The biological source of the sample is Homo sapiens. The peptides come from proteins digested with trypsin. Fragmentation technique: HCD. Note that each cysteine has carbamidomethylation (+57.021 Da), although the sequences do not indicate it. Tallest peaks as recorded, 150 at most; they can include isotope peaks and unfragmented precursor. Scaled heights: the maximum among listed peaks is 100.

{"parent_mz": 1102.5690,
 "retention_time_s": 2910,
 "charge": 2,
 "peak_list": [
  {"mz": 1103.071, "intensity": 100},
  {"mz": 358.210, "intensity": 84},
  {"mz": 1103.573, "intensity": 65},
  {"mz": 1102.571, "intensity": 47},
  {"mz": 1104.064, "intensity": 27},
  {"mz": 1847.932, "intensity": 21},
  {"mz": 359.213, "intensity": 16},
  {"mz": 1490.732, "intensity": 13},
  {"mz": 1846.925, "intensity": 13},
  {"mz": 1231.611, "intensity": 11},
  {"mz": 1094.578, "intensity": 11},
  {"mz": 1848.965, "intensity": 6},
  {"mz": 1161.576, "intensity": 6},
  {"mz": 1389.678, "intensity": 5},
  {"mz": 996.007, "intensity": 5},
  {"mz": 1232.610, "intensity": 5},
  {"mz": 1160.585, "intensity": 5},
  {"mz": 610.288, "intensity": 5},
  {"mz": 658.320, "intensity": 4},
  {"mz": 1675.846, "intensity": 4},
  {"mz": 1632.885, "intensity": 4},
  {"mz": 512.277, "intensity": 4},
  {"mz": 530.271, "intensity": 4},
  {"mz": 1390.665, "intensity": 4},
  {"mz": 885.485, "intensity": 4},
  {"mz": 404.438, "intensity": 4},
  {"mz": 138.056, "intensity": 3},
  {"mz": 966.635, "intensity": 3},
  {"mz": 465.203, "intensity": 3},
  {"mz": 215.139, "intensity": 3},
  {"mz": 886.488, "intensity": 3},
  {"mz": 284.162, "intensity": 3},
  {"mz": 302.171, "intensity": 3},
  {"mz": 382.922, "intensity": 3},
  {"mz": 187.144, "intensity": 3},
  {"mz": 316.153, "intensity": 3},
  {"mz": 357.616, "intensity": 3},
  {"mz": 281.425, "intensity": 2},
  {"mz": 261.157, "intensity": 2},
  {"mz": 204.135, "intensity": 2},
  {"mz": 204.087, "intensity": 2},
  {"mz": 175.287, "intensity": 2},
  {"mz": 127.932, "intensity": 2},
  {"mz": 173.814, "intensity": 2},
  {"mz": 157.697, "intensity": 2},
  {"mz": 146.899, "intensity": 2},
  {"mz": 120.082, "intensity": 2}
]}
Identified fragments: 204.14 -> y2 +GK, 261.16 -> y3 +G, 358.21 -> y4 +P, 658.32 -> y7 +QGD, 885.49 -> y9 +KV, 1160.59 -> y12 +SGM, 1231.61 -> y13 +A, 1389.68 -> y15 +SA, 1490.73 -> y16 +T, 215.14 -> b2 +TL, 302.17 -> b3 +S, 1846.93 -> b19, 284.16 -> b3-H2O, 512.28 -> b5-H2O, 187.14 -> a2, 1102.57 -> p++, 316.15 -> internal SLD, 359.21 -> internal MKV, 886.49 -> y9 isotope, 1103.07 -> p++ isotope, 1103.57 -> p++ 2nd isotope, 1232.61 -> y13 isotope, 1847.93 -> b19 isotope
Proposed sequence: TLSLDLATSAASGMKVQGDPGGK
ID confidence: 0.99
Mods: none | Chemical formula: C92H158N26O34S | Error: +3.6 ppm | Matched intensity: 79% | Backbone bonds with an ion: 11 of 22 | Source protein: Protocadherin-12 (PCDH12, Q9NPG4) | Residues: 1145-1167 | Neutral mass: 2203.123 Da | Residues the ladder does not order: T1-L2, L4-A7, S9-A10, S12-M14, K15-V16, Q17-D19, G22-K23